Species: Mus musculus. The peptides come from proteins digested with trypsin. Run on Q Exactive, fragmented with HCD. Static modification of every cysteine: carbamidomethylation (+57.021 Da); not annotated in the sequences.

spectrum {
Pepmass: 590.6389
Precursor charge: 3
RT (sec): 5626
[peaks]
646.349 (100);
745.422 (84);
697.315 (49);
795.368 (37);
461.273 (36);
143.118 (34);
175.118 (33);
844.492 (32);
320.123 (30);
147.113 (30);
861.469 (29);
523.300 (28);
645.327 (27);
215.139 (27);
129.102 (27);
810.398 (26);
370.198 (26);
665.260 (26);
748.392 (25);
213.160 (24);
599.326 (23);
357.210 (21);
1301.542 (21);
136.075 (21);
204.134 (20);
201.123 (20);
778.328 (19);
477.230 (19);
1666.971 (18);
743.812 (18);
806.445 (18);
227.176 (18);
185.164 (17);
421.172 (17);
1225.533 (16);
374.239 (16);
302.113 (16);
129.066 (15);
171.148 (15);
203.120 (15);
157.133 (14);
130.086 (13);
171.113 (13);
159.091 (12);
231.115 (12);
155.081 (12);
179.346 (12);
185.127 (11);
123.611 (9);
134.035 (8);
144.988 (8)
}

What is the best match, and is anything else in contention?
TGFDFNIMVVGQSGLGK
Estimated probability: 99%

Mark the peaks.
147.113 y1, 204.134 y2, 374.239 y4, 461.273 y5, 646.349 y7, 745.422 y8, 844.492 y9, 421.172 b4, 795.368 b7, 129.102 y1-H2O, 130.086 y1-NH3, 357.210 y4-NH3, 665.260 b6-NH3, 320.123 int(GFD)